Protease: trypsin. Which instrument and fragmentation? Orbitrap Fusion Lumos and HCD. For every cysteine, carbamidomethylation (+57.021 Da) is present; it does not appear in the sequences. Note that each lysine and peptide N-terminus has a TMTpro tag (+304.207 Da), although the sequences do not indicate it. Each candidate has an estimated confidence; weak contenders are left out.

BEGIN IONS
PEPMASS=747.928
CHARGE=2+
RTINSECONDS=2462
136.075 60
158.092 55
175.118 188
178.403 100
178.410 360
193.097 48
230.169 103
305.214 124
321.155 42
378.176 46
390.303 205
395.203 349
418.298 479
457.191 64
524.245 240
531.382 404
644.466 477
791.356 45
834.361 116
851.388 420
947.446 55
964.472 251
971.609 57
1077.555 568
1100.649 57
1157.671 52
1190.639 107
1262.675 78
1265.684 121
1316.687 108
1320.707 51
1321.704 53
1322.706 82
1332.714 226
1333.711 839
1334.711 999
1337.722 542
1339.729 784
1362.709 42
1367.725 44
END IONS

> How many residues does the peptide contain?
Peptide length = 10 residues.

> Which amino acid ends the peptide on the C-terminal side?
It is arginine (R).

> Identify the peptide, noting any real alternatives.
IILPTEEGYR (prob. 0.99)

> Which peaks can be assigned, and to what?
136.075: immonium Y, 158.092: y1-NH3+, 175.118: y1+, 305.214: tag ion, 321.155: y2-NH3+, 378.176: y3-NH3+, 390.303: a1+, 395.203: y3+, 418.298: b1+, 457.191: PTEE internal, 524.245: y4+, 531.382: b2+, 644.466: b3+, 834.361: y7-NH3+, 851.388: y7+, 947.446: y8-NH3+, 964.472: y8+, 971.609: b6+, 1077.555: y9+, 1100.649: b7+, 1157.671: b8+

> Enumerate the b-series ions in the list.
b1, b2, b3, b6, b7 and b8.

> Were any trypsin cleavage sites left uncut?
None.

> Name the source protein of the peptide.
rRNA N(6)-adenosine-methyltransferase ZCCHC4 (ZCCHC4, Q9H5U6), residues 369 to 378.